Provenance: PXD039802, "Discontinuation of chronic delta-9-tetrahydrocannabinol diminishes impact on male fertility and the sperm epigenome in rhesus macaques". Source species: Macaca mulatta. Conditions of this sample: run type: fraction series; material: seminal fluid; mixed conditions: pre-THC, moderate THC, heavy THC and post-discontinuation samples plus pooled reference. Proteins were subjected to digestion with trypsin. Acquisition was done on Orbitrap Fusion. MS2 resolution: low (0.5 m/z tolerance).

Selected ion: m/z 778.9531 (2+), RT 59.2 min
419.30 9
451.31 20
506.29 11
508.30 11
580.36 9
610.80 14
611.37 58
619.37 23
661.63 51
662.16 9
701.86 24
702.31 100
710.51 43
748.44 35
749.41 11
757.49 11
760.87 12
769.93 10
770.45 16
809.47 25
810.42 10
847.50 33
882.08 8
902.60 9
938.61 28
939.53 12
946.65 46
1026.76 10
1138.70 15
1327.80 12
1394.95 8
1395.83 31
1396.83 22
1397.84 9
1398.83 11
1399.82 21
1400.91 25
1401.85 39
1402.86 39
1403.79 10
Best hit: (+304.21)-NSIEVVC(+57.02)K(+304.21) [very high, 99%]
Modified residues: a TMTpro tag on the N-terminus, carbamidomethylation on C7 and a TMTpro tag on K8
Mass error: +1.8 ppm
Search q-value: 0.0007
Taxon: Macaca mulatta
Observed mass: 1555.892 Da
Order taken from the database: none
Ion assignments: 419.30 is b1; 451.31 is y1; 506.29 is b2; 611.37 is y2; 619.37 is b3; 710.51 is y3; 748.44 is b4; 749.41 is b4 iso1; 769.93 is parent-18^2; 809.47 is y4; 810.42 is y4 iso1; 847.50 is b5; 938.61 is y5; 939.53 is y5 iso1; 946.65 is b6; 1138.70 is y7